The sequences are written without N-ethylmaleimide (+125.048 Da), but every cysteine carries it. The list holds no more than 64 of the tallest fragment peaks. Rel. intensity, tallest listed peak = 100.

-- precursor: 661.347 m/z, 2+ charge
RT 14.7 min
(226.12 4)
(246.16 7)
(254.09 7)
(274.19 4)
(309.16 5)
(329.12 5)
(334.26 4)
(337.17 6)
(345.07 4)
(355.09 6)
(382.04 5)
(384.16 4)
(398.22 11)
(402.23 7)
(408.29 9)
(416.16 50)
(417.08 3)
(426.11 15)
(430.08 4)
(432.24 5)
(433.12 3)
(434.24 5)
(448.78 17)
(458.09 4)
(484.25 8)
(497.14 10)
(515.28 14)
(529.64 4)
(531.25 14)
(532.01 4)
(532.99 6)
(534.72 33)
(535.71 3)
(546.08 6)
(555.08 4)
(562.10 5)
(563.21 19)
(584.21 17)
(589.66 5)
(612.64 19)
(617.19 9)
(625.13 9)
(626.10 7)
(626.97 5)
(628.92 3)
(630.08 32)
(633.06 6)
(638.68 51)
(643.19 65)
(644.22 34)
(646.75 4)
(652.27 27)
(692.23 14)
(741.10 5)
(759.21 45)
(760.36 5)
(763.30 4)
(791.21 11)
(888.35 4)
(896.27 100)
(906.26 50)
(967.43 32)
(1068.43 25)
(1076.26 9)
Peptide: PGVTAHEVDAVAR (prob. 99%)
PTMs: none
Formula: C56H92N18O19
Calculated mass: 1320.6786 Da
Matched intensity: 64%
Bond coverage: 11 of 12
Neutral mass: 1320.679 Da
Residues whose order the peaks leave open: A12-R13
Explained peaks: a3 226.12; y2 246.16; b3 254.09; b4-H2O 337.17; y3 345.07; b4 355.09; a5 or y4-H2O 398.22; y4 416.16; y4 isotope 417.08; b5 426.11; y8++ 448.78; y9++ 484.25; y5 531.25; y10++ 534.72; b6 563.21; y11++ 584.21; y12++ 612.64; y6 630.08; prec-H2O++ 652.27; b7 692.23; y7 759.21; y7 isotope 760.36; a8 763.30; b8 791.21; b9-H2O 888.35; y8 896.27; b9 906.26; y9 967.43; y10 1068.43

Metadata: The protease used was trypsin. Note that the data were acquired on Orbitrap Fusion Lumos with CID fragmentation. MS2 resolution: low (0.5 m/z tolerance).